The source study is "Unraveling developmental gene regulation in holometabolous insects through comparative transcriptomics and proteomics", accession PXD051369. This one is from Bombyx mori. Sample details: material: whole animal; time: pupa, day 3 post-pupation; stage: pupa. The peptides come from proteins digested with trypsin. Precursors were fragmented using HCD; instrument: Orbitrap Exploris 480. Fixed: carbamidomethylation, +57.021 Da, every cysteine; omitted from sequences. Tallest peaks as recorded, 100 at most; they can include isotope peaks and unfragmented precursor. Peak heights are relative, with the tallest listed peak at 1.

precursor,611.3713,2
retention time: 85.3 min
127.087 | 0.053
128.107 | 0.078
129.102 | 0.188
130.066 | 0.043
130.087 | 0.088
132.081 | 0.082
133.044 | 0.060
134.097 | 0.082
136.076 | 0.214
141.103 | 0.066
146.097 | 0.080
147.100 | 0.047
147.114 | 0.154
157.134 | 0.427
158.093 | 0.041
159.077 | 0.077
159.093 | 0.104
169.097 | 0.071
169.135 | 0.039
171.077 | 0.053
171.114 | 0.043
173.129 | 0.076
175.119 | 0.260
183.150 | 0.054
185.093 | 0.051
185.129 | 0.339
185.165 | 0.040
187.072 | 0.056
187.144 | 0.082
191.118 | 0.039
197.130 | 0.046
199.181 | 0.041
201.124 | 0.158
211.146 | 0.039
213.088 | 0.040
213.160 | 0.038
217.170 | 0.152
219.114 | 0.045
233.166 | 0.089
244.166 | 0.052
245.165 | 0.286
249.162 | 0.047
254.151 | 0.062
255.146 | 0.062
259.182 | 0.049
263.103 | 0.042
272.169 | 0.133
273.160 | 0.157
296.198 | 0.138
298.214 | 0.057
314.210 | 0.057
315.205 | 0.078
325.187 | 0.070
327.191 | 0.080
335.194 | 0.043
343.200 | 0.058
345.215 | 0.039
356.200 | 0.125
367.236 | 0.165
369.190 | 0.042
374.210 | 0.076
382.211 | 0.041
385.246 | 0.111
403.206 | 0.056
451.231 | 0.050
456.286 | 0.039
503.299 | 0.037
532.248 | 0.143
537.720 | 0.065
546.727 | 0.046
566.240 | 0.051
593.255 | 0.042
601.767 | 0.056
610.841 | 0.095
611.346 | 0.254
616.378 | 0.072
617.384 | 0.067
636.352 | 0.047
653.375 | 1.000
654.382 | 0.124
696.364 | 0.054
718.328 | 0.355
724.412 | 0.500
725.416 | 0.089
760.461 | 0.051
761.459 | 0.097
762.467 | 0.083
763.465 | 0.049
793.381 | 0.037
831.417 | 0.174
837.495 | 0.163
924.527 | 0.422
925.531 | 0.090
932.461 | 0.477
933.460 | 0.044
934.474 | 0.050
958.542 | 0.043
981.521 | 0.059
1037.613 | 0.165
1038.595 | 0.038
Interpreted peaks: 175.12 (y1); 272.17 (y2); 653.38 (y6); 327.19 (y6++); 724.41 (y7); 837.50 (y8); 924.53 (y9); 1037.61 (y10); 185.13 (b2); 298.21 (b3); 385.25 (b4); 158.09 (y1-NH3); 255.15 (y2-NH3); 369.19 (y3-NH3); 636.35 (y6-NH3); 367.24 (b4-H2O); 157.13 (a2); 296.20 (internal ILS-H2O); 314.21 (internal ILS); 382.21 (internal PAVN); 654.38 (y6 iso1); 725.42 (y7 iso1); 925.53 (y9 iso1)
Rank 1: AILSLAPAVNPR, 0.99
Theoretical neutral mass: 1220.7241 Da | Error: +3.2 ppm | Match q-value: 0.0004 | From protein: Indole-3-acetaldehyde oxidase (A0A8R2R401) | Protein's organism: Bombyx mori | Order not fixed by the main ion series: A1-I2, P7-N10